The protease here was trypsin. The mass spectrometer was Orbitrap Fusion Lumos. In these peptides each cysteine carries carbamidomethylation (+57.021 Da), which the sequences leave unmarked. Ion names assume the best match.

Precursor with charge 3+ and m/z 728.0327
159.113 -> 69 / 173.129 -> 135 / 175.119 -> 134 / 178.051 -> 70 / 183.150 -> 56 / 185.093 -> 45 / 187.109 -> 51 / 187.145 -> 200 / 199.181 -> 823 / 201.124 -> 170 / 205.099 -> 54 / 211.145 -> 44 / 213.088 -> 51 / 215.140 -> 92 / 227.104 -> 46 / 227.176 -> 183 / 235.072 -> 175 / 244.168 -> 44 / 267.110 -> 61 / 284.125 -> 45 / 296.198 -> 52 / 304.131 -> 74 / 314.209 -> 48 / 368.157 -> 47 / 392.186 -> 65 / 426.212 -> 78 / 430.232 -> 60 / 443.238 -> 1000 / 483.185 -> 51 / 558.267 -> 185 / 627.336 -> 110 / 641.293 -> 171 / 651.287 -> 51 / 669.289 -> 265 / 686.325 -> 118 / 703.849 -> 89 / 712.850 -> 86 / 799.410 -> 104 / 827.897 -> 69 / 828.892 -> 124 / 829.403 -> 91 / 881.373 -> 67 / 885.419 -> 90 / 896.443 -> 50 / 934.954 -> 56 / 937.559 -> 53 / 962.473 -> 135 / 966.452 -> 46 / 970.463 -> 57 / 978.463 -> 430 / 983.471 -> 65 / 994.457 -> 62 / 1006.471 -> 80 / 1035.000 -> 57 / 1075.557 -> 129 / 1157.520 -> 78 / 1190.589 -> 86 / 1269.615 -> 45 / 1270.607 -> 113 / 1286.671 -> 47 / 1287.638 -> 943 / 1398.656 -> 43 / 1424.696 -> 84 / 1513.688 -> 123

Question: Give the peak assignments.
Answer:
175.119  y1+ +R
443.238  y4+ +GPN
558.267  y5+ +N[+0.9840]
686.325  y6+ +Q
799.410  y7+ +L
962.473  y8+ +Y
1075.557  y9+ +I
1190.589  y10+ +D
1287.638  y11+ +P
1424.696  y12+ +H
712.850  y12++
827.897  y14++ +TE
885.419  y15++ +D
934.954  y16++ +V
978.463  y17++ +S
1035.000  y18++ +I
227.176  b2+ +LI
314.209  b3+ +S
426.212  y4-NH3+
1270.607  y11-NH3+
703.849  y12-H2O++
296.198  b3-H2O+
199.181  a2+
159.113  internal-SV-CO
173.129  internal-IS-CO
185.093  internal-PD-CO
187.109  internal-SV
201.124  internal-IS
213.088  internal-PD
267.110  internal-EH
368.157  internal-TEH
392.186  internal-DIY
483.185  internal-DTEH

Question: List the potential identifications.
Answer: LISVDTEHPDIYLQN[+0.9840]GPNR
Certainty: 0.99

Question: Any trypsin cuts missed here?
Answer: Zero missed sites.

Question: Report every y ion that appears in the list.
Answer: y1, y4, y5, y6, y7, y8, y9, y10, y11, y12, y14, y15, y16, y17 and y18.